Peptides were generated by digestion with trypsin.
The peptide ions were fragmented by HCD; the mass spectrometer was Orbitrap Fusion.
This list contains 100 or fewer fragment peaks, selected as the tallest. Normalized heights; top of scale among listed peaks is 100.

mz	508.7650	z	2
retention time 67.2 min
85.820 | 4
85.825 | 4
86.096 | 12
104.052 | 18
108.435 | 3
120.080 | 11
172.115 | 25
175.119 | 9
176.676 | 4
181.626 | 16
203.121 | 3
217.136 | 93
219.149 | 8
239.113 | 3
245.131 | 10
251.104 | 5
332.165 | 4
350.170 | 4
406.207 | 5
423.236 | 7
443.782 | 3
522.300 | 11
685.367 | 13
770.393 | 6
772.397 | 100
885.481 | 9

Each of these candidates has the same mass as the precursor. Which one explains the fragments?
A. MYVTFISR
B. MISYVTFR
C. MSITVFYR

B - MISYVTFR.

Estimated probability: 99%
Assigned peaks: [(86.096, "Imm-L/I"), (104.052, "Imm-M"), (120.080, "Imm-F"), (175.119, "y1"), (217.136, "a2"), (245.131, "b2"), (251.104, "int(SY)"), (332.165, "b3"), (350.170, "int(SYV)"), (406.207, "y3-17"), (423.236, "y3"), (522.300, "y4"), (685.367, "y5"), (772.397, "y6"), (885.481, "y7")]